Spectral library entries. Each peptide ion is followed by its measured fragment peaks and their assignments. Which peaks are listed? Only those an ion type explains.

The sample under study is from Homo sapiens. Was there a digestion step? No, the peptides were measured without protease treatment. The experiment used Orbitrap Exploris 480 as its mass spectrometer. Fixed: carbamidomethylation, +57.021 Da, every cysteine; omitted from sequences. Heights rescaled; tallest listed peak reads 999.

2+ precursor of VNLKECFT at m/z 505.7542
1) 102.055 193 y1-H2O
2) 120.066 613 y1
3) 120.081 999 imm F
4) 133.043 47 imm C(cam)
5) 186.124 97 a2
6) 197.092 183 b2-NH3
7) 214.119 633 b2
8) 249.124 42 y2-H2O
9) 267.134 141 y2
10) 327.202 52 b3
11) 372.688 56 b6^2
12) 437.150 56 internal ECF
13) 438.271 41 b4-NH3
14) 485.276 114 internal NLKE
15) 496.750 141 precursor-H2O^2
16) 497.245 100 precursor-NH3^2
17) 531.261 51 internal LKEC
18) 567.318 46 b5-NH3
19) 584.343 89 b5
20) 684.303 346 y5
21) 727.346 100 b6-NH3
22) 744.372 348 b6
23) 779.382 57 y6-H2O
24) 797.386 587 y6
25) 863.440 52 a7
26) 874.418 60 b7-NH3
27) 891.442 172 b7
28) 894.403 110 y7-NH3
29) 911.431 472 y7
Est. probability: 99%

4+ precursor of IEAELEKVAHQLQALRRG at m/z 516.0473
1) 102.055 75 imm E
2) 173.094 75 internal EA-CO
3) 183.077 25 internal EA-H2O
4) 201.088 105 internal EA
5) 215.140 408 a2
6) 243.135 321 b2
7) 314.171 34 b3
8) 330.131 35 internal EAE
9) 443.216 38 b4
10) 459.616 60 y12^3
11) 471.288 38 y8^2
12) 483.272 42 b9-H2O^2
13) 502.630 57 y13^3
14) 539.817 92 y9^2
15) 540.321 234 y14^3
16) 575.336 183 y10^2
17) 583.337 184 y15^3
18) 607.017 999 y16^3
19) 624.870 244 y11^2
20) 650.031 745 y17^3
21) 688.917 255 y12^2
22) 753.441 245 y13^2
23) 809.981 170 y14^2
24) 874.507 45 y15^2
Est. probability: 99%

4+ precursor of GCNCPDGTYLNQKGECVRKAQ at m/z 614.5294
1) 101.071 89 imm Q
2) 102.055 19 imm E
3) 130.050 19 y1-NH3
4) 133.043 96 imm C(cam)
5) 136.076 76 imm Y
6) 147.076 38 y1
7) 185.093 26 internal PD-CO
8) 190.065 94 a2
9) 213.087 49 internal PD
10) 218.060 331 b2
11) 247.086 65 internal CN-CO
12) 275.081 218 internal CN
13) 332.103 85 b3
14) 474.243 34 y8^2
15) 492.133 110 b4
16) 531.753 33 y18^4
17) 531.943 27 y13^3
18) 538.289 48 y9^2
19) 565.624 19 y14^3
20) 584.635 90 y15^3
21) 593.803 30 y10-NH3^2
22) 600.275 39 y20^4
23) 600.525 47 y20^4+i
24) 602.311 26 y10^2
25) 610.273 62 precursor-NH3^4
26) 610.524 86 precursor-NH3^4+i
27) 622.976 65 y16^3
28) 623.311 87 y16^3+i
29) 650.828 45 y11-NH3^2
30) 655.329 999 y17^3
31) 659.339 150 y11^2
32) 707.373 29 y12-NH3^2
33) 708.672 272 y18^3
34) 715.879 128 y12^2
35) 746.687 82 y19^3
36) 761.408 29 y6
37) 788.902 21 y13-NH3^2
38) 789.400 23 y13-NH3^2+i
39) 797.414 141 y13^2
40) 847.942 51 y14^2
41) 867.936 24 y15-NH3^2
42) 876.450 228 y15^2
43) 890.452 19 y7
44) 924.954 27 y16-H2O^2
45) 925.449 37 y16-NH3^2
46) 933.962 215 y16^2
47) 947.475 101 y8
48) 973.480 30 y17-H2O^2
49) 973.981 47 y17-NH3^2
50) 982.488 449 y17^2
51) 1075.561 32 y9
Est. probability: 99%

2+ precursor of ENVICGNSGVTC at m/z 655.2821
1) 102.055 58 a1
2) 133.043 105 imm C(cam)
3) 179.049 747 y1
4) 226.083 64 b2-H2O
5) 244.094 238 b2
6) 262.086 80 y2-H2O
7) 280.097 999 y2
8) 315.166 23 a3
9) 325.152 102 b3-H2O
10) 332.105 41 internal CGN
11) 343.162 311 b3
12) 345.177 24 internal SGVT
13) 418.177 22 y4-H2O
14) 419.132 31 internal CGNS
15) 436.185 21 y4
16) 438.237 64 b4-H2O
17) 456.246 72 b4
18) 523.217 39 y5
19) 588.283 20 a5
20) 598.267 23 b5-H2O
21) 616.273 56 b5
22) 676.273 67 y7-H2O
23) 694.277 48 y7
24) 770.326 23 b7-NH3
25) 787.341 33 b7
26) 836.289 38 y8-H2O
27) 854.311 91 y8
28) 856.360 31 b8-H2O
29) 874.384 32 b8
30) 913.392 22 b9-H2O
31) 914.370 41 b9-NH3
32) 931.392 62 b9
33) 949.393 21 y9-H2O
34) 967.403 33 y9
35) 1002.463 18 a10
36) 1012.459 19 b10-H2O
37) 1013.442 67 b10-NH3
38) 1030.463 60 b10
39) 1114.493 19 b11-NH3
Est. probability: 99%